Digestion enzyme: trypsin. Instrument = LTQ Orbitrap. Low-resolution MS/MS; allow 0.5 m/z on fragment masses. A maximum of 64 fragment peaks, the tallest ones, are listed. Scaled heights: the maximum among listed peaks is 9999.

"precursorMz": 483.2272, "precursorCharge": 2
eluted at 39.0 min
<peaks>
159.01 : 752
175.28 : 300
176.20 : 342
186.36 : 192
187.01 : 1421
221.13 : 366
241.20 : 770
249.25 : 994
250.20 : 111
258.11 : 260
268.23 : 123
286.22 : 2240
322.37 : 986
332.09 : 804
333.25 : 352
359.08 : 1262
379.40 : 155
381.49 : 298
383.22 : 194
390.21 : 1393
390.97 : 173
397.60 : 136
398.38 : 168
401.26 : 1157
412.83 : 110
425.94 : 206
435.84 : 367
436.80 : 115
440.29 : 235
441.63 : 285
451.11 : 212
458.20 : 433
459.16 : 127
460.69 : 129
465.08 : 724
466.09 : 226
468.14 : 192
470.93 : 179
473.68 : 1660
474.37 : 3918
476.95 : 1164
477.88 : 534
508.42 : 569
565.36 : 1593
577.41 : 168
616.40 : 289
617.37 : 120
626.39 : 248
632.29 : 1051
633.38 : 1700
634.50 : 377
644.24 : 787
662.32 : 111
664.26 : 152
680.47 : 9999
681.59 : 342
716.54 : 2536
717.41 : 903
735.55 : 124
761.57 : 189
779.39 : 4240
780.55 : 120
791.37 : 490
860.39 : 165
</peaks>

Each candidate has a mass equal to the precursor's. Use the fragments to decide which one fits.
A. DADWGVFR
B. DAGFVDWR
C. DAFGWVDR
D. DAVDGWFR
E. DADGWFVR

D, that is, DAVDGWFR. The b and y ion matches total 10 for A, 7 for B, 9 for C, 14 for D and 8 for E.

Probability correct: 99%
Assigned peaks: 175.28 is y1+; 187.01 is b2+; 258.11 is a3+; 286.22 is b3+; 322.37 is y2+; 390.21 is y6++; 401.26 is b4+; 425.94 is y7++; 440.29 is b5-H2O+; 458.20 is b5+; 459.16 is b5+ isotope; 474.37 is p-H2O++; 508.42 is y3+; 565.36 is y4+; 616.40 is a6+; 626.39 is b6-H2O+; 644.24 is b6+; 680.47 is y5+; 681.59 is y5+ isotope; 779.39 is y6+; 780.55 is y6+ isotope; 791.37 is b7+